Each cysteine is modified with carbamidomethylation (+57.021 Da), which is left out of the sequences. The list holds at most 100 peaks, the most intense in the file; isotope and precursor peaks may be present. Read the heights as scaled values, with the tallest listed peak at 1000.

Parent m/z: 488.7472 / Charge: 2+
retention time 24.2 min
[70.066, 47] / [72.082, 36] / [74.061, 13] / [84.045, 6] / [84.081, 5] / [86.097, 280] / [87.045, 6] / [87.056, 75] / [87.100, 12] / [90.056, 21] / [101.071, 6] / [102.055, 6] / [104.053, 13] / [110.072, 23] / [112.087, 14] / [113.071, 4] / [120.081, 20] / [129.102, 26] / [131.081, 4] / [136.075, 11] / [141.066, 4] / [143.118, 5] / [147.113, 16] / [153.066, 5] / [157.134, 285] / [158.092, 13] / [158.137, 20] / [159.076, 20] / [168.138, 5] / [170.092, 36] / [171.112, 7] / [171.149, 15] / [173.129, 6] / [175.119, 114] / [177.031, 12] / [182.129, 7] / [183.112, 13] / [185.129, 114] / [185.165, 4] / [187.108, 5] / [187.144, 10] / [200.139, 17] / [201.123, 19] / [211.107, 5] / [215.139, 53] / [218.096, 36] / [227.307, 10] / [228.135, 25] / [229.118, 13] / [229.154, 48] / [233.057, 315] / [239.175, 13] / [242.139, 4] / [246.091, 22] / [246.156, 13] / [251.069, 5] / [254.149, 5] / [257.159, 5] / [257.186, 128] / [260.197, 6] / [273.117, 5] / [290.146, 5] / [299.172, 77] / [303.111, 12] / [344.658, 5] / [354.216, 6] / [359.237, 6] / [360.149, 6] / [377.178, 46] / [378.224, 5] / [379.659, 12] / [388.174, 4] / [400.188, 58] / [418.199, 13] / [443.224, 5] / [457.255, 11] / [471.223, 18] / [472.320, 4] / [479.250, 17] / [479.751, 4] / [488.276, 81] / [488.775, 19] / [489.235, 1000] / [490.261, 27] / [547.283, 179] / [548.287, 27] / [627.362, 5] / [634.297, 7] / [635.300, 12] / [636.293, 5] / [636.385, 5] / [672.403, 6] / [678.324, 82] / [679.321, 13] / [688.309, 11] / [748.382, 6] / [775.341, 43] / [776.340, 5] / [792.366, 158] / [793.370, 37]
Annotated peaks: 175.119 y1 +R | 290.146 y2 +D | 377.178 y3 +S | 547.283 y5 +GL | 678.324 y6 +M | 792.366 y7 +N | 185.129 b2 +AL | 299.172 b3 +N | 158.092 y1-NH3 | 273.117 y2-NH3 | 360.149 y3-NH3 | 775.341 y7-NH3 | 388.174 y7-NH3^2+ | 157.134 a2 | 143.118 internal-GL-CO | 171.112 internal-GL | 173.129 internal-LS-CO | 183.112 internal-LS-H2O | 200.139 internal-LN-CO | 201.123 internal-LS | 218.096 internal-NM-CO | 228.135 internal-LN | 246.091 internal-NM | 303.111 internal-NMG | 86.097 L/I immonium | 87.056 N immonium | 104.053 M immonium | 112.087 R-NH3 immonium | 87.100 L/I immonium iso1 | 158.137 a2 iso1 | 548.287 y5 iso1 | 679.321 y6 iso1 | 776.340 y7-NH3 iso1 | 793.370 y7 iso1
Best match: ALNMGLSDR - 0.99
Modifications: none
Molecular formula: C39H69N13O14S
Theoretical neutral mass: 975.4808 Da
Error: -0.9 ppm
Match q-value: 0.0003
Protein: OmpA domain protein (MXAN_2090, Q1DAK4)
Position in protein: 545-553
Order not shown by the fragments: A1-L2, G5-L6

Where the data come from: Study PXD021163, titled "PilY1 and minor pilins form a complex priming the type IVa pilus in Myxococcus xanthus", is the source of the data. Sample organism: Myxococcus xanthus DK 1622. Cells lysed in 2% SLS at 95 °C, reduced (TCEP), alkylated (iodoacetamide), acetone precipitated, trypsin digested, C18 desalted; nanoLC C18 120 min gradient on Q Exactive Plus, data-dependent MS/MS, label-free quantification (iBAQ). Sample details: strain: DK1622 derivative. The digestion used trypsin.